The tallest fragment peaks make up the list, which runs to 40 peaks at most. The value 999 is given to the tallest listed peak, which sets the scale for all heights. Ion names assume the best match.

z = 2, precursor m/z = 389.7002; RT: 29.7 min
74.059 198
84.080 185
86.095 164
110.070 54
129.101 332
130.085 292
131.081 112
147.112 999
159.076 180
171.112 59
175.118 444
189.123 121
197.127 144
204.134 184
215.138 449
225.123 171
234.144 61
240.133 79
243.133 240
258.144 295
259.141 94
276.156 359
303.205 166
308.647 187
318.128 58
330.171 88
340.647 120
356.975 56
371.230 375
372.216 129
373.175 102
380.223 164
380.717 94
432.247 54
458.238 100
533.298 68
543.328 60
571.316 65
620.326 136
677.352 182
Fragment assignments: 147.112 (y1 +K), 204.134 (y2 +G), 303.205 (y3 +V), 432.247 (y4 +E), 533.298 (y5 +T), 620.326 (y6 +S), 677.352 (y7 +G), 159.076 (b2 +TG), 129.101 (y1-H2O), 130.085 (y1-NH3), 258.144 (y5-H2O^2), 330.171 (y7-H2O^2), 74.059 (a1), 131.081 (a2), 318.128 (internal STE), 84.080 (Imm-K-NH3)
Suggested sequence: TGSTEVGK
Certainty: 99%
Other contenders: -
Molecular formula: C31H55N9O14
Explained intensity: 48%
Precursor neutral mass: 777.386 Da
Cleavage: one end was not made by the enzyme

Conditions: The sample: organism: Saccharomyces cerevisiae. Protease used: trypsin. Fragmented by HCD.